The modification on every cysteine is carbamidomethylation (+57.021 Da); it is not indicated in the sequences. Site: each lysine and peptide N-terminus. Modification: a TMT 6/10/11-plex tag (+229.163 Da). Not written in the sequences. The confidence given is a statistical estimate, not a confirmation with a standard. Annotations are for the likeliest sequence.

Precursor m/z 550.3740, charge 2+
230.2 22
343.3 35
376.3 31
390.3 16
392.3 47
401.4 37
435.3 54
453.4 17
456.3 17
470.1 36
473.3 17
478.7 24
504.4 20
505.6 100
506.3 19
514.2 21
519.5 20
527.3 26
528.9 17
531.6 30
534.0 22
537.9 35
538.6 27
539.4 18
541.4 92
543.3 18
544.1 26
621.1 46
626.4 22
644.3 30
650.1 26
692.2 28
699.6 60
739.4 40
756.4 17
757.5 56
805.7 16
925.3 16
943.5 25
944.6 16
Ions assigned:
644.3: y6
757.5: y7 +L
343.3: b1 +I
456.3: b2 +L
527.3: b3 +A
626.4: b4 +V
739.4: b5 +I
541.4: precursor-H2O++
Best hit: ILAVIVSR
Assignment confidence: very strong
Molecular formula: C48[13C]4H95N12[15N]O12 | Precursor mass error: +0.6 ppm | Backbone bonds with an ion: 5 of 7 | Protein match: Histone-lysine N-methyltransferase ATXR2 (PAPYR_6843, A0ABQ8UEB8) | Position in protein: 293-300

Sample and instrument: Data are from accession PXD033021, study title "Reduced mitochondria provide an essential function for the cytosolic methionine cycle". Organism of origin: Paratrimastix pyriformis. Proteolysis: trypsin. MS/MS on Orbitrap Fusion, fragmentation by CID. Fragment tolerance: 0.5 m/z.